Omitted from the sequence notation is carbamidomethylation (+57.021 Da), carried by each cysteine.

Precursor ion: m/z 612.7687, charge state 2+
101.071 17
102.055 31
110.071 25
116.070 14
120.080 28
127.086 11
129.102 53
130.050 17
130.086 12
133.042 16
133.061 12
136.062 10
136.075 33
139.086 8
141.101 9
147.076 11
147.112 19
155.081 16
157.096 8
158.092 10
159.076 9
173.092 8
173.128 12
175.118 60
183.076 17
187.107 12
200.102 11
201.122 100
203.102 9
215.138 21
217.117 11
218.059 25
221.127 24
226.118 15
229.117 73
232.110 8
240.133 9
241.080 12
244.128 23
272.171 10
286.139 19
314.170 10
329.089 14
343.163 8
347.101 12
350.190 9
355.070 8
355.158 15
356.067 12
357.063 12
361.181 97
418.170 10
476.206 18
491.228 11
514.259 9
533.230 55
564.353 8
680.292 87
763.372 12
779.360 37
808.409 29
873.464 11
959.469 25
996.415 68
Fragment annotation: {"201.122": "a2", "361.181": "y3", "680.292": "y6", "229.117": "b2", "996.415": "y9", "175.118": "y1", "533.230": "y5", "779.360": "y7", "102.055": "imm. E", "120.080": "imm. F", "218.059": "internal GC", "286.139": "b3", "476.206": "y4", "133.042": "imm. C(cam)", "329.089": "internal EGC-H2O", "347.101": "internal EGC", "158.092": "y1-NH3"}
Proposed peptide: VEGCVFGN(+0.98)GER
Assignment confidence: 99%
PTMs: deamidation on N8
Calculated mass: 1223.5241 Da
Error: -1.0 ppm
Share of listed intensity explained: 53%
Bonds covered: 8 of 10
Precursor neutral mass: 1223.523 Da
Residues whose order the peaks leave open: V1-E2, G9-E10

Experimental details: Protease: trypsin. Data acquired on Q Exactive. Multiply charged fragments may be listed at their singly charged m/z, since the data were charge-deconvoluted.